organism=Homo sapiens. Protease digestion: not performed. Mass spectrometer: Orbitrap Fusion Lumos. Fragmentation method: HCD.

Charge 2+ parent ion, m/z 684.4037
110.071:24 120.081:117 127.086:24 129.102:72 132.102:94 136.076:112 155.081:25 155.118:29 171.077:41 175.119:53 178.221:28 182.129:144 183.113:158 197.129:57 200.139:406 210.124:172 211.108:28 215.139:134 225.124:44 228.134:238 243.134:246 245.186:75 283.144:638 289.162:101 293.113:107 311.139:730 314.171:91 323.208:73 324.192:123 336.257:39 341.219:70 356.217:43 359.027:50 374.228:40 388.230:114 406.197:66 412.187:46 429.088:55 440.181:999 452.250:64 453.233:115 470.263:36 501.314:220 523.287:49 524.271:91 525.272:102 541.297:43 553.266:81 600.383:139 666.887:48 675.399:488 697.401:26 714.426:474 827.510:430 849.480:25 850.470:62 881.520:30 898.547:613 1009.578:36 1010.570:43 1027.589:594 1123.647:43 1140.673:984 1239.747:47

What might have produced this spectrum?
{"QVLEALNVLVNR": "99%"}

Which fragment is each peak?
y1 at 175.12, y2 at 289.16, y3 at 388.23, y4 at 501.31, y5 at 600.38, y6 at 714.43, y7 at 827.51, y8 at 898.55, y9 at 1027.59, y10 at 1140.67, y11 at 1239.75, b2 at 228.13, b3 at 341.22, b4 at 470.26, b5 at 541.30, y6-NH3 at 697.40, y8-NH3 at 881.52, y9-H2O at 1009.58, y9-NH3 at 1010.57, y10-NH3 at 1123.65, b2-H2O at 210.12, b2-NH3 at 211.11, b3-H2O at 323.21, b3-NH3 at 324.19, b4-H2O at 452.25, b4-NH3 at 453.23, b5-H2O at 523.29, b5-NH3 at 524.27, b8-H2O at 849.48, b8-NH3 at 850.47, a2 at 200.14, p-H2O^2 at 675.40, internal LE-CO at 215.14, internal LE-H2O at 225.12, internal LE at 243.13, internal LEA at 314.17

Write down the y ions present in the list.
y1, y2, y3, y4, y5, y6, y7, y8, y9, y10 and y11.

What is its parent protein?
Ubiquitin/ISG15-conjugating enzyme E2 L6 (UBE2L6, O14933), residues 103 to 114.